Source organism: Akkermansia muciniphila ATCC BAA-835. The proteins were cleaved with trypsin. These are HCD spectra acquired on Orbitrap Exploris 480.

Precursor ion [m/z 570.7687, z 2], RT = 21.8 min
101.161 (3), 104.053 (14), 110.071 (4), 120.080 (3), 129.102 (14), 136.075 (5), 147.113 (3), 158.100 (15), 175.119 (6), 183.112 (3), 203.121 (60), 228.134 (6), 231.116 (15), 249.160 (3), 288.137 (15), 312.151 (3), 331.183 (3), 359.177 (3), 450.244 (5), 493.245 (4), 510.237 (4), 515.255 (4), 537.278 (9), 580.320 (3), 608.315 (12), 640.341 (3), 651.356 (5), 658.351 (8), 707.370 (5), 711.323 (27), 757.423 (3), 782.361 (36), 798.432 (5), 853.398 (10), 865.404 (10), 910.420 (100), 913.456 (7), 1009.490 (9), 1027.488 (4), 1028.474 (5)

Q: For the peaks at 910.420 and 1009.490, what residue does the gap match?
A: Difference 99.070, in line with valine (V) (residue mass 99.068).

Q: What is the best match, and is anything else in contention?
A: MVGAACASGAFR [0.99]

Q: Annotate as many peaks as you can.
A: y1+ at 175.12; y4+ at 450.24; y5+ at 537.28; y6+ at 608.32; y7+ at 711.32; y8+ at 782.36; y9+ at 853.40; y10+ at 910.42; y11+ at 1009.49; b2+ at 231.12; b3+ at 288.14; b4+ at 359.18; a2+ at 203.12; int. VGA at 228.13; Imm-M at 104.05; Imm-F at 120.08

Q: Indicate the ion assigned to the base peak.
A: m/z 910.420 corresponds to y10+, i.e. the last 10 residues (GAACASGAFR), charge 1+.